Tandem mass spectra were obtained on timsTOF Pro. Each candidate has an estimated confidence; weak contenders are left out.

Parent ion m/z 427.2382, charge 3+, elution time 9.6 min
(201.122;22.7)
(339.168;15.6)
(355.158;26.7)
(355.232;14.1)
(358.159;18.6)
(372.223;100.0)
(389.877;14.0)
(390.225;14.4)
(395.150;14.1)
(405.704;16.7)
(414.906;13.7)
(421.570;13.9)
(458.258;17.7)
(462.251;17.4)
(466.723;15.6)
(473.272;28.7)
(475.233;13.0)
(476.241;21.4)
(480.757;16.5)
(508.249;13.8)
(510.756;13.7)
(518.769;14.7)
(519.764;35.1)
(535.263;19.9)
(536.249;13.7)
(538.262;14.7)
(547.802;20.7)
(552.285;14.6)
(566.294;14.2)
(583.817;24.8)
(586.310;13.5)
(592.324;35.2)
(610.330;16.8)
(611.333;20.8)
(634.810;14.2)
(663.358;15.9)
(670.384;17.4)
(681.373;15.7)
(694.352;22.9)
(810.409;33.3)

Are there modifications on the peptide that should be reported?
No.

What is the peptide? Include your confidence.
IKDIEAHTPGAK [secure, 99%]

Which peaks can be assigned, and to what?
372.223 -> y4, 473.272 -> y5, 610.330 -> y6, 681.373 -> y7, 810.409 -> y8, 405.704 -> y8++, 462.251 -> y9++, 519.764 -> y10++, 583.817 -> y11++, 670.384 -> b6, 201.122 -> y2-NH3, 592.324 -> y6-H2O, 663.358 -> y7-H2O, 510.756 -> y10-H2O++, 421.570 -> p-NH3+++, 358.159 -> internal DIE

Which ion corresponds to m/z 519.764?
Ion y10++ is the peak at m/z 519.764: the last 10 residues (DIEAHTPGAK), charge 2+.

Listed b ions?
b6.